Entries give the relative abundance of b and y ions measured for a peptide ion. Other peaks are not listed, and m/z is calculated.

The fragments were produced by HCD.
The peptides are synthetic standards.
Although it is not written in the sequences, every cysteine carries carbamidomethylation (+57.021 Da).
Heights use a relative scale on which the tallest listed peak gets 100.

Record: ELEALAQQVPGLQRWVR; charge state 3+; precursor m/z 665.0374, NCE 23
175.119 1 y1
243.134 9 b2
372.177 6 b3
372.717 1 y5++
443.214 6 b4
457.770 1 y7++
506.296 23 y8++
555.830 10 y9++
619.859 21 y10++
627.335 3 b6
683.889 45 y11++
719.407 100 y12++
755.393 1 b7
767.423 1 b14++
775.949 38 y13++
811.468 32 y14++
875.989 39 y15++
883.452 1 b8
932.531 1 y16++
982.520 1 b9

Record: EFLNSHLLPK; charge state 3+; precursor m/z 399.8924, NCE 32
147.113 28 y1
244.166 100 y2
277.118 1 b2
304.200 24 y5++
347.716 26 y6++
357.250 26 y3
404.737 32 y7++
461.279 13 y8++
470.334 16 y4
534.814 1 y9++
607.393 13 y5
694.425 15 y6
808.468 12 y7

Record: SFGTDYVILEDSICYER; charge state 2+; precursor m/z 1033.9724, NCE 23
175.119 9 y1
235.108 7 b2
292.129 3 b3
304.162 9 y2
393.177 6 b4
467.225 16 y3
508.204 13 b5
536.224 4 y8++
627.255 38 y4
649.308 4 y10++
671.267 16 b6
740.340 9 y5
770.336 46 b7
827.372 18 y6
883.420 40 b8
888.411 1 y14++
916.922 12 y15++
942.399 47 y7
996.504 25 b9
1071.441 76 y8
1125.546 14 b10
1184.525 100 y9
1240.573 8 b11
1297.609 93 y10
1327.605 4 b12
1396.678 28 y11
1440.689 3 b13
1559.741 9 y12
1600.720 2 b14
1674.768 5 y13

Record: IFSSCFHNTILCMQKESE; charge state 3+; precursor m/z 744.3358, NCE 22
148.060 10 y1
235.092 9 y2
261.160 31 b2
348.192 4 b3
456.184 4 y7++
492.230 9 y4
512.726 4 y8++
547.740 8 b9++
569.268 1 y9++
604.282 5 b10++
620.289 9 y5
660.824 2 b11++
740.839 1 b12++
745.342 12 y12++
751.329 12 y6
818.877 2 y13++
870.389 2 b14++
898.892 5 y14++
911.360 21 y7
942.408 10 y15++
985.924 100 y16++
998.958 8 b16++
1024.444 18 y8
1042.474 6 b17++
1059.458 28 y17++
1094.472 7 b9
1137.528 1 y9
1207.556 9 b10
1320.641 4 b11
1352.618 1 y11

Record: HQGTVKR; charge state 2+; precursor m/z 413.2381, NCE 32
175.119 40 y1
252.169 1 y4++
266.125 30 b2
280.679 1 y5++
303.214 4 y2
344.709 3 y6++
402.282 3 y3
424.194 2 b4
503.330 6 y4
523.262 4 b5
560.352 100 y5
651.357 2 b6
688.410 94 y6